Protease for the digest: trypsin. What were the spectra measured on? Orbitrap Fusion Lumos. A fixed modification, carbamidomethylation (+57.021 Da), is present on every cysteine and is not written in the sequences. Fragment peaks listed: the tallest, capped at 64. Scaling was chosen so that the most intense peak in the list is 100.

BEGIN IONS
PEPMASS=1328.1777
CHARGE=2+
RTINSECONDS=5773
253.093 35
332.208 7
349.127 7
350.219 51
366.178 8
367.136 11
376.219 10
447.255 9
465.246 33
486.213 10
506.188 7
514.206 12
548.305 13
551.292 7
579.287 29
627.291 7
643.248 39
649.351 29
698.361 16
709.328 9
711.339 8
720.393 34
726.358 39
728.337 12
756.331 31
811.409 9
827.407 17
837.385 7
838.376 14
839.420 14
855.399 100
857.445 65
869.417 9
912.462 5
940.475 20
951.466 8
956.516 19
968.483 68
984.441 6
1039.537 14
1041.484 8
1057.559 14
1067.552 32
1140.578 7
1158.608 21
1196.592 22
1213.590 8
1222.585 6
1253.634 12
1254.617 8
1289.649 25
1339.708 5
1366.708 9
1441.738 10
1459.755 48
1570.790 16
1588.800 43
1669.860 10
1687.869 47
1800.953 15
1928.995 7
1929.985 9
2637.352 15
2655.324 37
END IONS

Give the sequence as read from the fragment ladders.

Charge 2+ and m/z 1328.1777 put the neutral mass of the precursor at 2654.341 Da.

y ladder as read from the C-terminus, with water plus a proton (19.018) as the base:
y(n) 376.219: +357.201 = a gap that this step does not resolve
y(n) 447.255: +71.036 = A
y(n) 548.305: +101.050 = T
y(n) 649.351: +101.046 = T
y(n) 720.393: +71.042 = A
y(n) 857.445: +137.052 = H
y(n) 956.516: +99.071 = V
y(n) 1057.559: +101.043 = T
y(n) 1158.608: +101.049 = T
y(n) 1289.649: +131.041 = M
y(n) 1459.755: +170.106 = perhaps A + V, or G + L/I (order unknown)
y(n) 1588.800: +129.045 = E
y(n) 1687.869: +99.069 = V
y(n) 1800.953: +113.084 = L/I
y(n) 1929.985: +129.032 = E
How far from the last y ion to MH+? 725.36 = a gap that this step does not resolve

b ladder as read from the N-terminus, with a proton (1.007) as the base:
b(n) 350.219: +349.212 = a gap that this step does not resolve
b(n) 465.246: +115.027 = D
b(n) 579.287: +114.041 = N
b(n) 726.358: +147.071 = F
b(n) 855.399: +129.041 = E
b(n) 968.483: +113.084 = L/I
b(n) 1067.552: +99.069 = V
b(n) 1196.592: +129.040 = E
b(n) 1366.708: +170.116 = perhaps A + V, or G + L/I (order unknown)

That gives [gap 349.212]DNFELVE[gap 170.116]MTTVHATTA[gap 357.201]; these steps do not settle the rest. L is written for L/I.

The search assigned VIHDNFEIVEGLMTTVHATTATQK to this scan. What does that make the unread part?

VIH weighs 349.211, for the gap of 349.212.
GL weighs 170.106, for the gap of 170.116.
TQK weighs 357.201, for the gap of 357.201.
Calculated mass 2654.337 Da; observed 2654.341 Da.

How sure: secure, 99%
Fragment annotation: 253.09 = internal-HD | 332.21 = b3-H2O | 350.22 = b3 | 366.18 = internal-IHD | 367.14 = internal-HDN | 376.22 = y3 | 447.26 = y4 | 465.25 = b4 | 506.19 = internal-DNFE | 514.21 = internal-HDNF | 548.31 = y5 | 551.29 = a5 | 579.29 = b5 | 649.35 = y6 | 698.36 = a6 | 709.33 = b6-NH3 | 720.39 = y7 | 726.36 = b6 | 827.41 = a7 | 837.39 = b7-H2O | 838.38 = b7-NH3 | 855.40 = b7 | 857.45 = y8 | 951.47 = b8-NH3 | 956.52 = y9 | 968.48 = b8 | 1057.56 = y10 | 1067.55 = b9 | 1140.58 = b21++ | 1158.61 = y11 | 1196.59 = b10 | 1213.59 = y22-NH3++ | 1289.65 = y12 | 1366.71 = b12 | 1441.74 = y14-H2O | 1459.76 = y14 | 1570.79 = y15-H2O | 1588.80 = y15 | 1669.86 = y16-H2O | 1687.87 = y16 | 1800.95 = y17 | 1929.99 = y18